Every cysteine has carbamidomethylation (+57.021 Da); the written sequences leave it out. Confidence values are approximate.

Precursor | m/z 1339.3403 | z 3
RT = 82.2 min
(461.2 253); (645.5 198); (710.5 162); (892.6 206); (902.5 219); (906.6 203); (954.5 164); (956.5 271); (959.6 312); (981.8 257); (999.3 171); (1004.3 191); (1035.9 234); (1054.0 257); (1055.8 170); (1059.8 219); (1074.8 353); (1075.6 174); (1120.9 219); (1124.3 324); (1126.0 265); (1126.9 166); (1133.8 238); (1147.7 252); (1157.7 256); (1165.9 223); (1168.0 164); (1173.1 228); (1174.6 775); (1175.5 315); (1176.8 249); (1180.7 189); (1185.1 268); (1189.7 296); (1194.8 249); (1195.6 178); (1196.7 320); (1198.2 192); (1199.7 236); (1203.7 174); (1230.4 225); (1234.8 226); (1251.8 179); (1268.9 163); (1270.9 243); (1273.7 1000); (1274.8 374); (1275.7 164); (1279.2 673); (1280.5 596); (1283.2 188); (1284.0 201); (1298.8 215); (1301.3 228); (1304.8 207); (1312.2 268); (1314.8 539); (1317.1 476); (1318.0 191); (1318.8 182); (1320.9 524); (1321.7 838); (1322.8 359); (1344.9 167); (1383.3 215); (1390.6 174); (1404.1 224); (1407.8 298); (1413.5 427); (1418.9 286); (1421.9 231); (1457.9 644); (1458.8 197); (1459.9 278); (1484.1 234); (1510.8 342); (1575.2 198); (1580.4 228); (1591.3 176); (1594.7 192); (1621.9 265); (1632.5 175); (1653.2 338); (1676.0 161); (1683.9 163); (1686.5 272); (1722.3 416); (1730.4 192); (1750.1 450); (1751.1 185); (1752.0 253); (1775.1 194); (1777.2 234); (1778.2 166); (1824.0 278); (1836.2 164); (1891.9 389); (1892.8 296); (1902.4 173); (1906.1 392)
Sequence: VIGVGGGGNNAVNRMIEN(+0.98)EVQ(+0.98)GVEYIAVNTDAQALNLSK, 15%; else VIGVGGGGNN(+0.98)AVN(+0.98)RMIENEVQGVEYIAVNTDAQALNLSK, 15%; else VIGVGGGGNNAVN(+0.98)RMIEN(+0.98)EVQGVEYIAVNTDAQALNLSK, 5%; else VIGVGGGGN(+0.98)NAVN(+0.98)RMIENEVQGVEYIAVNTDAQALNLSK, 5%
The site of the modification is ambiguous.
Precursor neutral mass: 4014.999 Da
What each peak is for the leading candidate:
461.2	y4
645.5	y6
959.6	y9
1174.6	y11
1273.7	y12
1344.9	y13
1457.9	y14
1750.1	y16
1906.1	y18
1653.2	y30(2+)
1902.4	y37(2+)
1268.9	y37(3+)
1280.5	b25(2+)
1421.9	b28(2+)
1686.5	b33(2+)
1722.3	b34(2+)
1891.9	b37(2+)
1157.7	y11-NH3
1621.9	b17-NH3
1189.7	y22(2+) or b24-H2O(2+)
1175.5	y11 isotope
1274.8	y12 isotope
1458.8	y14 isotope
1751.1	y16 isotope

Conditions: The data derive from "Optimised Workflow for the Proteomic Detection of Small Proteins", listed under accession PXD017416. The sample was sourced from Bacillus subtilis subsp. subtilis str. 168. Sample conditions: strain: 168 trp+; material: cells (intracellular proteins); extract: Lys-C digest; method: LTQ Orbitrap Elite, CID. Fragmentation | CID. Expect fragment mass errors of up to 0.5 m/z.